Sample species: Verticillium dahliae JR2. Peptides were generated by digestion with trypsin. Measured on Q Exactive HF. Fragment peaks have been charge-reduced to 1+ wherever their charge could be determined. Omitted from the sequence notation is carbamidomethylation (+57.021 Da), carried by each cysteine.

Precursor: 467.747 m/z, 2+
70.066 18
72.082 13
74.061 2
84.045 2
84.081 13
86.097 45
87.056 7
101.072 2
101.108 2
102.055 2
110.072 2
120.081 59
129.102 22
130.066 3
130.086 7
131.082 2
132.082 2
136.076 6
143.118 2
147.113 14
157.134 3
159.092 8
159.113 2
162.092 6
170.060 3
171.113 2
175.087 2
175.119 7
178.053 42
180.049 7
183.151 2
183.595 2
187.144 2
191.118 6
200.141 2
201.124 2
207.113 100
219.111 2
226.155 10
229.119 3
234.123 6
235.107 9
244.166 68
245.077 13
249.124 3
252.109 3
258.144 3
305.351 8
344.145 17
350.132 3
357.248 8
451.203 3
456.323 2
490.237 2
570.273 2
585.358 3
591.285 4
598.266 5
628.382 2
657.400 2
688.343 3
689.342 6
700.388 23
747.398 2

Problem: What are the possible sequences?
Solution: {"SFDEVLPK": 0.99}

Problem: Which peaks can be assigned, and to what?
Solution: 147.113: y1, 244.166: y2, 357.248: y3, 456.323: y4, 585.358: y5, 700.388: y6, 235.107: b2, 350.132: b3, 129.102: y1-H2O, 130.086: y1-NH3, 226.155: y2-H2O, 207.113: a2, 201.124: int(EV-CO), 229.119: int(EV), 245.077: int(DE), 344.145: int(DEV), 70.066: imm P, 72.082: imm V, 84.045: imm E-H2O, 84.081: imm K-NH3, 86.097: imm L/I, 101.108: imm K, 102.055: imm E, 120.081: imm F